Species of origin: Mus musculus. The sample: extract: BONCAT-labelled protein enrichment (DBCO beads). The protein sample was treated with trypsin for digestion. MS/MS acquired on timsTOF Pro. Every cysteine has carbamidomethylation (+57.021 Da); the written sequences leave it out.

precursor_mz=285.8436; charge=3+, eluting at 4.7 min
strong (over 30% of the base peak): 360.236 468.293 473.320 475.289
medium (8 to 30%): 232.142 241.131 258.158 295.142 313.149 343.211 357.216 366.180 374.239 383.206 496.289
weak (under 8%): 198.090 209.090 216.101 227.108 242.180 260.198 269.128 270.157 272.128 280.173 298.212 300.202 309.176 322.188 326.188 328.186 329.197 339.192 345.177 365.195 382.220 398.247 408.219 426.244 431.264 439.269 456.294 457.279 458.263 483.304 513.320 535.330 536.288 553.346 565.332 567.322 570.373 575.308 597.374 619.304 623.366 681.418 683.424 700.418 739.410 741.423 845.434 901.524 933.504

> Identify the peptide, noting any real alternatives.
#1 REPLKGR (prob. 95%)

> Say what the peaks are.
232.142 -> y2, 258.158 -> a2, 269.128 -> b2-NH3, 343.211 -> y3-NH3, 360.236 -> y3, 365.195 -> b3-H2O, 366.180 -> b3-NH3, 383.206 -> b3, 456.294 -> y4-NH3, 468.293 -> a4, 473.320 -> y4, 496.289 -> b4, 553.346 -> y5-NH3, 570.373 -> y5

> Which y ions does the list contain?
y2, y3, y4 and y5.

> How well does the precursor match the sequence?
The theoretical m/z is 285.8435, which gives an error of +0.4 ppm.

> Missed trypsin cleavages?
n = 2; after R1 and K5.

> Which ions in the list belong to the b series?
b3 and b4.